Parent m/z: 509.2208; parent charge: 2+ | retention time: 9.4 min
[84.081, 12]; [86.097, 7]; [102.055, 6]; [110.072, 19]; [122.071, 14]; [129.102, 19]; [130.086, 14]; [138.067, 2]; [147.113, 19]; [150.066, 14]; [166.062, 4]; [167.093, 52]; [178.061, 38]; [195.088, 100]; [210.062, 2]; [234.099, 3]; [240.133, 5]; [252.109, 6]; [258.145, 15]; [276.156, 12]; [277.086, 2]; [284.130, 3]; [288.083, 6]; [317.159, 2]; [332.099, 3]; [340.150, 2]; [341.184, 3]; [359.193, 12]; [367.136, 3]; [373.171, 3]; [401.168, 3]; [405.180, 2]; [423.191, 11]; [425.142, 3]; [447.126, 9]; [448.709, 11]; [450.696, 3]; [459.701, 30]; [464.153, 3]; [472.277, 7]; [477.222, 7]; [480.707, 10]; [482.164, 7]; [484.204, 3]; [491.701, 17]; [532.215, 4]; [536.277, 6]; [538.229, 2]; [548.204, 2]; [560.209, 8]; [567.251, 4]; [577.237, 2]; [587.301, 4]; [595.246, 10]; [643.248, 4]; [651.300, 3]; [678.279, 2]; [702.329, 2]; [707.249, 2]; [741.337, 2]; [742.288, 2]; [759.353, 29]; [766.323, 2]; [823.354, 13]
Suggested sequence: GHGDDIM(ox)EK
Confidence: 99%
Calculated monoisotopic mass: 1016.4233 Da
Error: +3.7 ppm
Explained intensity: 72%
Cleavages seen: 8 of 8
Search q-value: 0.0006
From protein: Cytochrome c oxidase subunit 5A, mitochondrial (cox-5A, P55954)
Location: 30-38
Identified fragments: b(2) 195.09; a(2) 167.09; y(7)-CH4SO 759.35; y(1) 147.11; y(1)-H2O 129.10; Imm-H 110.07; y(2)-H2O 258.15; y(1)-NH3 130.09; y(7) 823.35; Imm-K-NH3 84.08; y(3)-CH4SO 359.19; y(2) 276.16; y(8)-CH4SO 2+ 448.71; y(3) 423.19; b(6) 595.25; y(8) 2+ 480.71; y(4)-CH4SO 472.28; b(5) 482.16; precursor-CH4SO 2+ 477.22; Imm-L/I 86.10; b(3) 252.11; Imm-E 102.06; y(4) 536.28; GDD internal 288.08; y(5)-CH4SO 587.30; a(6) 567.25; b(3)-H2O 234.10; GDDI internal 401.17; HGDD internal 425.14; y(5) 651.30; b(4) 367.14; b(5)-H2O 464.15; M(ox)E internal 277.09; y(6)-CH4SO 702.33; b(7)-CH4SO 678.28; y(3)-H2O 405.18; b(6)-H2O 577.24; b(7) 742.29; y(6) 766.32

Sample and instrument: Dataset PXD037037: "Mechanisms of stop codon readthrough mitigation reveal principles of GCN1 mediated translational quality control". The study's record names Caenorhabditis elegans and Homo sapiens. Proteins were subjected to digestion with trypsin. Acquisition: HCD on Q Exactive HF.